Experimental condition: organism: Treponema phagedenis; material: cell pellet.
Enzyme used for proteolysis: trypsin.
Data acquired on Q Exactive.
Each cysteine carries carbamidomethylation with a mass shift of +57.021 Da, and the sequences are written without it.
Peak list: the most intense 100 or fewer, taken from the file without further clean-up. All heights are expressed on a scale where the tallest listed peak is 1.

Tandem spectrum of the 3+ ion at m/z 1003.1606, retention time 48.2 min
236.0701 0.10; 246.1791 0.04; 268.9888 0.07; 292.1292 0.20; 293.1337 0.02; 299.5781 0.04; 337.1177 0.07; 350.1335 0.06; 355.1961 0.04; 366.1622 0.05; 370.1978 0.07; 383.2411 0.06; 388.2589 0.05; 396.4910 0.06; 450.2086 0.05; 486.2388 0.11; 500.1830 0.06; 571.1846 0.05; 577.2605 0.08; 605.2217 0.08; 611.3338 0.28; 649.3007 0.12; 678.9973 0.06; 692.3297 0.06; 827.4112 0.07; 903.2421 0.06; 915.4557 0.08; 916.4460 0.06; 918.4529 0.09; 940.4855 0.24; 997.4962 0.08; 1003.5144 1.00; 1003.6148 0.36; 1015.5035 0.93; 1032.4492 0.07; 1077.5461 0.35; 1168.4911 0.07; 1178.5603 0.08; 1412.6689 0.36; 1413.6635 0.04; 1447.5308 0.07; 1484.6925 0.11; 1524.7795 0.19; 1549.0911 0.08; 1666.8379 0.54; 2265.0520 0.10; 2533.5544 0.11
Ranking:
1. GEYQVIHLHPVNHAAYYPGSYPMHVK	0.99
Modified residues: none
Elemental formula: C140H199N37O36S
Theoretical neutral mass: 3006.4599 Da
Error: +0.0 ppm
Matched intensity: 54%
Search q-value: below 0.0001
Measured neutral mass: 3006.460 Da
Residues the ladder does not order: G1-Y3, Q4-V5, I6-H7, P10-H13, G19-Y21, P22-M23, V25-K26
Fragment matches: 1015.5035 [y9], 1666.8379 [b15], 1412.6689 [y12], 1077.5461 [b9], 611.3338 [y5], 940.4855 [b8], 292.1292 [internal-YQ], 1524.7795 [b13], 918.4529 [y8], 915.4557 [b16(2+)], 1178.5603 [y10], 997.4962 [precursor-17(3+)], 577.2605 [b5], 827.4112 [b7], 383.2411 [y3], 350.1335 [b3], 1413.6635 [y12 M+1], 246.1791 [y2], 293.1337 [internal-YQ M+1]